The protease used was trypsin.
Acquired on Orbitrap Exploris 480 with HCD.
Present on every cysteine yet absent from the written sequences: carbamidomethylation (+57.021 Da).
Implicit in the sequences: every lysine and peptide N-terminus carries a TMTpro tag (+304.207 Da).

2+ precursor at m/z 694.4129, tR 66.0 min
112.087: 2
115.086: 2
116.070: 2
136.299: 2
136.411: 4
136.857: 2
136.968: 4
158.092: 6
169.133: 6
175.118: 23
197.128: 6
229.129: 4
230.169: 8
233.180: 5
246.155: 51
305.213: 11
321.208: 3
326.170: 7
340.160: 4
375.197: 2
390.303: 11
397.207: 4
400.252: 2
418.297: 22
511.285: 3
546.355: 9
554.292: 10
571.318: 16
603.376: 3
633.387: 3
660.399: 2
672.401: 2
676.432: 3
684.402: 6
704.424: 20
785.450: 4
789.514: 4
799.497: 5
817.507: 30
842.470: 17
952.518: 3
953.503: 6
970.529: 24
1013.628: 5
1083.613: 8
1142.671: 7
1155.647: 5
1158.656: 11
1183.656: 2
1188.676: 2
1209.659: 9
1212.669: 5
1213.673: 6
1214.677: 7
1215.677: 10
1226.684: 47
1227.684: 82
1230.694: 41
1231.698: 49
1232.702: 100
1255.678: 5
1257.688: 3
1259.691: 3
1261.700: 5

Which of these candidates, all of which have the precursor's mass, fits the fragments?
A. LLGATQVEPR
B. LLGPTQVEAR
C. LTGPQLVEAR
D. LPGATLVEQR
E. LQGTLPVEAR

Pick E, LQGTLPVEAR.

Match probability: 99%
Explained peaks:
246.155: y2
817.507: b5
970.529: y9
175.118: y1
418.297: b1
704.424: b4
842.470: y8
571.318: y5
305.213: intact tag
390.303: a1
554.292: y5-NH3
546.355: b2
1142.671: b8
326.170: internal PVE
684.402: y6
953.503: y9-NH3
158.092: y1-NH3
799.497: b5-H2O
1013.628: b7
789.514: a5
785.450: y7
229.129: y2-NH3
397.207: internal PVEA
603.376: b3
952.518: y9-H2O
676.432: a4
375.197: y3
112.087: imm(R-NH3)